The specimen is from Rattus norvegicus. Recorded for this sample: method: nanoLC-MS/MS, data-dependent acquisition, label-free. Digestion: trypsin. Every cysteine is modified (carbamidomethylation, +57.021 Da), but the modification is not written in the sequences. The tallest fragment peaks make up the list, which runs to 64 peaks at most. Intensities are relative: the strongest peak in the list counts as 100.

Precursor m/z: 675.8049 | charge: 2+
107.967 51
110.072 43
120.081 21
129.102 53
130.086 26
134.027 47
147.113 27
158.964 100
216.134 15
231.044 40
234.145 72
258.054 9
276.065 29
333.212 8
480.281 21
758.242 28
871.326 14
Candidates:
#1 CN[+0.9840]SEEHIFVSK: 0.99
Monoisotopic mass: 1349.5922 Da; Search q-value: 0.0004; Order not shown by the fragments: C1-N2, S3-H6
Matched peaks: 147.113: y1, 234.145: y2, 333.212: y3, 480.281: y4, 276.065: b2, 758.242: b6, 871.326: b7, 129.102: y1-H2O, 130.086: y1-NH3, 216.134: y2-H2O, 258.054: b2-H2O, 110.072: immonium H, 120.081: immonium F